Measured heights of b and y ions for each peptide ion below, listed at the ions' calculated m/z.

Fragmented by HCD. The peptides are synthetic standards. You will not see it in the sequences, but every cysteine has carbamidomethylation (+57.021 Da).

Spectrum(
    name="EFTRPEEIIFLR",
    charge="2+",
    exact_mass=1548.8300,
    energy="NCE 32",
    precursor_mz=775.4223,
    moz=np.array([175.119,277.118,288.203,435.271,501.748,508.792,534.267,548.355,558.290,586.843,631.824,637.367,661.440,710.901,760.362,790.482,889.405,919.525,1002.489,1016.578,1115.573,1262.642,1375.726]),
    RelativeIntensity=np.array([63,10,8,61,7,12,27,5,5,6,3,6,17,49,14,19,21,5,21,100,29,22,16]),
    annotation=["y1","b2","y2","y3","b8²⁺","y8²⁺","b4","y4","b9²⁺","y9²⁺","b10²⁺","y10²⁺","y5","y11²⁺","b6","y6","b7","y7","b8","y8","b9","b10","b11"]
)

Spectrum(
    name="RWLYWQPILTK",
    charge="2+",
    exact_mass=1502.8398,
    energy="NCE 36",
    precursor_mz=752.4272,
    moz=np.array([147.113,248.160,343.188,361.245,403.211,456.272,467.240,474.329,515.767,571.381,619.335,805.414,933.473,1030.526,1143.610,1161.667,1256.694,1357.742]),
    RelativeIntensity=np.array([22,38,2,21,17,11,10,1,6,14,47,34,100,4,22,1,9,2]),
    annotation=["y1","y2","b2","y3","b5²⁺","b3","b6²⁺","y4","b7²⁺","y5","b4","b5","b6","b7","b8","y9","b9","b10"]
)

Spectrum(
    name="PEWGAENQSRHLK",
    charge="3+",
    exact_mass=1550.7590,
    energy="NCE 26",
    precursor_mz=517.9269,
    moz=np.array([147.113,227.103,260.197,320.698,384.727,397.256,413.182,441.749,470.203,506.270,541.241,541.789,553.357,570.299,578.263,640.389,646.792,663.339,670.283,703.334,727.860,768.448,882.490,1011.533,1139.592]),
    RelativeIntensity=np.array([5,38,3,1,1,1,5,4,1,4,1,3,1,29,1,1,7,100,1,4,29,1,1,1,1]),
    annotation=["y1","b2","y2","y5²⁺","y6²⁺","y3","b3","y7²⁺","b4","y8²⁺","b5","y9²⁺","y4","y10²⁺","b10²⁺","y5","b11²⁺","y11²⁺","b6","b12²⁺","y12²⁺","y6","y7","y8","y10"]
)

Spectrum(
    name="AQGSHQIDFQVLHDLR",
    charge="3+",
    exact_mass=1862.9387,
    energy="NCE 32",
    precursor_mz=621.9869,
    moz=np.array([175.119,200.103,257.124,270.648,288.203,327.190,376.724,403.230,419.196,440.754,481.215,492.730,514.288,540.289,556.760,571.801,606.294,609.274,628.343,653.373,692.373,722.358,752.441,760.902,788.879,804.418,832.929,837.385,880.500,984.453,1027.568,1112.512,1142.595,1211.580,1255.679,1324.664,1383.738]),
    RelativeIntensity=np.array([25,27,7,26,100,18,7,19,9,4,5,9,14,71,18,5,6,10,5,78,10,11,55,16,14,5,32,35,12,21,12,20,12,7,10,5,3]),
    annotation=["y1","b2","b3","y4²⁺","y2","y5²⁺","y6²⁺","y3","b8²⁺","y7²⁺","b5","b9²⁺","y8²⁺","y4","b10²⁺","y9²⁺","b11²⁺","b6","y10²⁺","y5","y11²⁺","b7","y6","y12²⁺","b14²⁺","y13²⁺","y14²⁺","b8","y7","b9","y8","b10","y9","b11","y10","b12","y11"]
)

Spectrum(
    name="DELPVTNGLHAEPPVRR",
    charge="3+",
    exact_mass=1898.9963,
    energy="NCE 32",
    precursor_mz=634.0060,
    moz=np.array([175.119,245.077,312.701,358.161,481.270,566.323,623.344,624.394,673.868,723.402,771.929,824.474,828.471]),
    RelativeIntensity=np.array([11,41,7,3,3,2,6,8,29,13,100,1,13]),
    annotation=["y1","b2","y5²⁺","b3","y8²⁺","y10²⁺","y11²⁺","y5","y12²⁺","y13²⁺","y14²⁺","y7","y15²⁺"]
)

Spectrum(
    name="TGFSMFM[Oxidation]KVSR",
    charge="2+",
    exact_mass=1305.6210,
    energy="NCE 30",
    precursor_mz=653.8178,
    moz=np.array([159.076,175.119,262.151,306.145,361.219,392.213,393.177,457.733,489.314,501.249,524.217,574.783,603.294,783.418,914.459,1001.491,1045.484,1148.559]),
    RelativeIntensity=np.array([32,77,35,37,35,7,27,21,33,82,13,81,59,92,49,100,5,4]),
    annotation=["b2","y1","y2","b3","y3","y6²⁺","b4","y7²⁺","y4","y8²⁺","b5","y9²⁺","y10²⁺","y6","y7","y8","b9","y9"]
)

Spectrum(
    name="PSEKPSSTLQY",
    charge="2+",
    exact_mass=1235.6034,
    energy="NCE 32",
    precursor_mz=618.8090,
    moz=np.array([182.081,185.092,310.140,313.661,314.135,357.177,407.701,423.224,442.230,464.243,524.271,528.272,539.282,570.283,626.314,713.346,795.388,814.394,923.483,927.478,1052.526,1055.537,1139.558]),
    RelativeIntensity=np.array([78,43,58,1,44,2,39,8,100,40,2,36,7,4,14,17,19,71,7,91,5,15,19]),
    annotation=["y1","b2","y2","b6²⁺","b3","b7²⁺","b8²⁺","y3","b4","b9²⁺","y4","b10²⁺","b5","y10²⁺","b6","b7","y7","b8","y8","b9","y9","b10","y10"]
)

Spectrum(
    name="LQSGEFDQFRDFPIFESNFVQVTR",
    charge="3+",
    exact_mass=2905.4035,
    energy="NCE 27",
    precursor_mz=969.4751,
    moz=np.array([175.119,242.150,276.167,329.182,375.235,386.203,475.756,503.294,515.246,602.362,613.812,662.302,718.880,735.836,749.430,784.362,792.414,840.904,863.473,914.439,927.979,950.505,1001.513,1065.542,1079.548,1123.055,1196.590,1226.616,1261.111,1289.622,1333.138,1339.700,1436.753,1470.665]),
    RelativeIntensity=np.array([9,100,12,20,10,3,2,23,5,23,4,11,19,11,19,11,6,8,18,5,7,45,7,11,30,12,28,51,4,15,74,9,15,17]),
    annotation=["y1","b2","y2","b3","y3","b4","y8²⁺","y4","b5","y5","y10²⁺","b11²⁺","y12²⁺","b12²⁺","y6","b13²⁺","y13²⁺","b14²⁺","y7","b15²⁺","y15²⁺","y8","y16²⁺","y17²⁺","y9","y18²⁺","y19²⁺","y10","y20²⁺","y21²⁺","y22²⁺","y11","y12","b12"]
)

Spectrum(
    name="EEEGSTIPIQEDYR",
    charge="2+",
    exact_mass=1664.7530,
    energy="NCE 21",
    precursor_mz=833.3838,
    moz=np.array([175.119,259.092,338.182,388.135,445.157,453.209,460.727,517.269,532.189,582.252,611.309,633.236,639.820,704.341,710.310,746.320,768.862,823.394,843.373,920.447,956.457,1033.531,1084.516,1134.579,1213.558,1221.611,1278.632,1328.585,1407.675,1491.649]),
    RelativeIntensity=np.array([1,2,3,2,1,2,1,1,2,3,1,4,1,3,20,15,1,1,1,100,1,7,1,5,1,2,3,1,1,1]),
    annotation=["y1","b2","y2","b3","b4","y3","y7²⁺","y8²⁺","b5","y4","y10²⁺","b6","y11²⁺","y12²⁺","y5","b7","y13²⁺","y6","b8","y7","b9","y8","b10","y9","b11","y10","y11","b12","y12","b13"]
)

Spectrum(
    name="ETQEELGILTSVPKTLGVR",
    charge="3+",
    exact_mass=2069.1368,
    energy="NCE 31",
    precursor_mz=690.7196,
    moz=np.array([175.119,231.098,331.209,359.156,385.748,435.282,478.798,488.199,529.322,545.341,585.864,617.241,642.406,670.917,727.459,770.488,791.980,856.501,869.557,920.531,956.589,1057.636,1170.720]),
    RelativeIntensity=np.array([12,9,4,6,14,2,6,4,23,4,48,4,14,100,57,68,37,46,9,9,18,23,14]),
    annotation=["y1","b2","y3","b3","y7²⁺","y8²⁺","y9²⁺","b4","y10²⁺","y5","y11²⁺","b5","y12²⁺","y13²⁺","y14²⁺","y7","y15²⁺","y16²⁺","y8","y17²⁺","y9","y10","y11"]
)

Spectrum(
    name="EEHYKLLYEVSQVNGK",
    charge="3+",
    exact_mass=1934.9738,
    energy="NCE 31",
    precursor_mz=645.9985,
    moz=np.array([147.113,204.134,259.092,273.156,318.177,396.151,417.246,457.243,512.259,538.774,545.304,559.215,603.295,632.336,652.830,689.390,731.405,770.922,800.394,839.452,860.447,913.478,1023.511,1076.541,1136.595,1205.584]),
    RelativeIntensity=np.array([12,17,3,2,36,15,24,5,2,3,15,11,14,100,3,3,67,7,15,8,43,14,32,6,7,6]),
    annotation=["y1","y2","b2","y5²⁺","y3","b3","y4","b7²⁺","y9²⁺","b8²⁺","y5","b4","b9²⁺","y6","b10²⁺","y12²⁺","y7","y13²⁺","b6","y14²⁺","y8","b7","y9","b8","y10","b9"]
)

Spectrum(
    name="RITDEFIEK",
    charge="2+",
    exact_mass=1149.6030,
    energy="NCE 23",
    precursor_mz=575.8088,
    moz=np.array([147.113,270.192,276.155,308.158,371.240,381.693,389.239,438.235,486.267,502.756,536.308,615.310,665.350,762.378,780.377,875.462,881.425,994.509,1004.505]),
    RelativeIntensity=np.array([60,2,69,1,2,6,14,8,75,3,23,40,55,71,2,100,3,6,88]),
    annotation=["y1","b2","y2","b5²⁺","b3","b6²⁺","y3","b7²⁺","b4","b8²⁺","y4","b5","y5","b6","y6","b7","y7","y8","b8"]
)